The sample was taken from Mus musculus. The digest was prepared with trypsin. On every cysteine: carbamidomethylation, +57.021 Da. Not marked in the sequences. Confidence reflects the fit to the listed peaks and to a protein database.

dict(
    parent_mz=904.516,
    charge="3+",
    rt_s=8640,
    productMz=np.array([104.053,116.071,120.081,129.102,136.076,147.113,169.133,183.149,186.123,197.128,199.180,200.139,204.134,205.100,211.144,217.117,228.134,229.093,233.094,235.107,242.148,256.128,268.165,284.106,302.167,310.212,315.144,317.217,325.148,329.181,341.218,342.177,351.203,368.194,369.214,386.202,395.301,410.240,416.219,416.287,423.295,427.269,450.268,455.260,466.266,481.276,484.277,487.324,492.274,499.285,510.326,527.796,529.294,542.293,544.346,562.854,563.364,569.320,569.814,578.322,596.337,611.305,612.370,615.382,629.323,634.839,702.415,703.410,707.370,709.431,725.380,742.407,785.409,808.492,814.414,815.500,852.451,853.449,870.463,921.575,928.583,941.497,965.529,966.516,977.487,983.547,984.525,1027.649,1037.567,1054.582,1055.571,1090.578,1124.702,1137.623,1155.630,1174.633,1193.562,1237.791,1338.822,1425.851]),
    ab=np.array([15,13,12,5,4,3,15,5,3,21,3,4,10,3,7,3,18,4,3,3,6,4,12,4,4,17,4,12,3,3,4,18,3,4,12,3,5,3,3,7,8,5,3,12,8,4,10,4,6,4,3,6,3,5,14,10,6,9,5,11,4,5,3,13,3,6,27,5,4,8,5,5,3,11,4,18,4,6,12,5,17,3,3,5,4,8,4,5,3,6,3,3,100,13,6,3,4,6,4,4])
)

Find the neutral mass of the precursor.
2710.526 Da, i.e. (m/z − 1.00728) × 3.

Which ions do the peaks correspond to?
y1 +K = 147.113, y2 +G = 204.134, y3 +L = 317.217, y4 +V = 416.287, y5 +A = 487.324, y6 +G = 544.346, y7 +A = 615.382, y8 +S = 702.415, y9 +I = 815.500, y10 +L = 928.583, y11 +V = 1027.649, y12 +P = 1124.702, y12++ = 562.854, y13 +L = 1237.791, y14 +T = 1338.822, y15 +S = 1425.851, b2 +IN = 228.134, b3 +N = 342.177, b4 +L = 455.260, b5 +S = 542.293, b6 +S = 629.323, b7 +I = 742.407, b8 +Q = 870.463, b9 +I = 983.547, b10 +A = 1054.582, b11 +T = 1155.630, y1-H2O = 129.102, y2-H2O = 186.123, b3-NH3 = 325.148, b6-H2O = 611.305, b7-NH3 = 725.380, b8-H2O = 852.451, b8-NH3 = 853.449, b9-H2O = 965.529, b9-NH3 = 966.516, b10-NH3 = 1037.567, b11-H2O = 1137.623, a2 = 200.139, int(PV-CO) = 169.133, int(LP-CO) = 183.149, int(PV) = 197.128, int(TM-CO) = 205.100, int(LP) = 211.144, int(NN) = 229.093, int(TM) = 233.094, int(IQ) = 242.148, int(LPV) = 310.212, int(SIQ) = 329.181, int(GAVL) = 341.218, int(LPVL) = 423.295, int(PVLIS) = 510.326, imm. M = 104.053

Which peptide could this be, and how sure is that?
INNLSSIQIATMSTLPVLISAGAVLGK
Probability correct: 99%

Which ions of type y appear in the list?
y1, y2, y3, y4, y5, y6, y7, y8, y9, y10, y11, y12, y13, y14 and y15.

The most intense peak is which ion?
It is y12 at m/z 1124.702: the last 12 residues (PVLISAGAVLGK), charge 1+.